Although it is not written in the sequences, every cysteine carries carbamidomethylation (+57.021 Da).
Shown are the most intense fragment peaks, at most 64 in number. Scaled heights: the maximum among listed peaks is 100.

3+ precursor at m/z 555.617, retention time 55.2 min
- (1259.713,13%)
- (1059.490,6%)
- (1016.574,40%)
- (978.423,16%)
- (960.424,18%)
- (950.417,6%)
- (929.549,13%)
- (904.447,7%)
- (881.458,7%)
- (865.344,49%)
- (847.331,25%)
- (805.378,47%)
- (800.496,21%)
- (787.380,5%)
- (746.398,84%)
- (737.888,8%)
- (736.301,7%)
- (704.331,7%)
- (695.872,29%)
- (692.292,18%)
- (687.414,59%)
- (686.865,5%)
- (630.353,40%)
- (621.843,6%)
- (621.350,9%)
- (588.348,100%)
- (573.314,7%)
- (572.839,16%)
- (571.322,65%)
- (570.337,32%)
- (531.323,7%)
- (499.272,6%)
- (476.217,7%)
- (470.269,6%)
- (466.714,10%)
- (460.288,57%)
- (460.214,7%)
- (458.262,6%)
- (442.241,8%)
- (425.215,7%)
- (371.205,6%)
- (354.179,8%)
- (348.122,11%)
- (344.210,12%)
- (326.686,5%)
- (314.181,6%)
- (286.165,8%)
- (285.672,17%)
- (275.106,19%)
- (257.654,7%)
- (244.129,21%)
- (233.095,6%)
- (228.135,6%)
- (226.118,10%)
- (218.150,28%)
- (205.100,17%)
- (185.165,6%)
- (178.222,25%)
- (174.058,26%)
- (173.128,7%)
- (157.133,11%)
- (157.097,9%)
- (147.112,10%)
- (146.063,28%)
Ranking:
- (+42.01)-MTMDKSELVQK(+114.04)AK - 70%
- (+42.01)-MTMDKSELVQKAK(+114.04) - 25%
Protein match: 14-3-3 protein beta/alpha (YWHAB, P31946)
Organism: Homo sapiens
Neutral mass: 1663.829 Da
Marked peaks for the leading candidate: 146.063 a1; 147.112 y1; 174.058 b1; 205.100 internal TM-CO; 218.150 y2; 228.135 internal VQ; 233.095 internal TM; 244.129 internal DK; 275.106 b2; 286.165 y4-NH3^2; 314.181 internal K(+114.04)A; 344.210 y5^2; 348.122 internal TMD; 371.205 internal QK(+114.04); 442.241 internal QK(+114.04)A; 458.262 internal KSEL; 460.288 y3; 470.269 internal VQK(+114.04); 476.217 internal TMDK; 570.337 y4-H2O; 571.322 y4-NH3; 572.839 y9^2; 588.348 y4; 621.350 y10-H2O^2; 621.843 y10-NH3^2; 630.353 y10^2; 686.865 y11-H2O^2; 687.414 y5; 695.872 y11^2; 736.301 b6; 737.888 y12-NH3^2; 746.398 y12^2; 800.496 y6; 847.331 b7-H2O; 865.344 b7; 929.549 y7; 960.424 b8-H2O; 978.423 b8; 1016.574 y8; 1059.490 b9-H2O

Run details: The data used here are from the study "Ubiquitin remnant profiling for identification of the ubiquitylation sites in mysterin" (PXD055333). Biological source: Homo sapiens. Experimental condition: strain: HEK293T; material: cells; genotype: mysterin RING finger mutant (H4014N) overexpression; extract: K-ε-GG ubiquitin remnant peptide enrichment. The digest was prepared with trypsin. Acquisition: HCD on Orbitrap Fusion Lumos.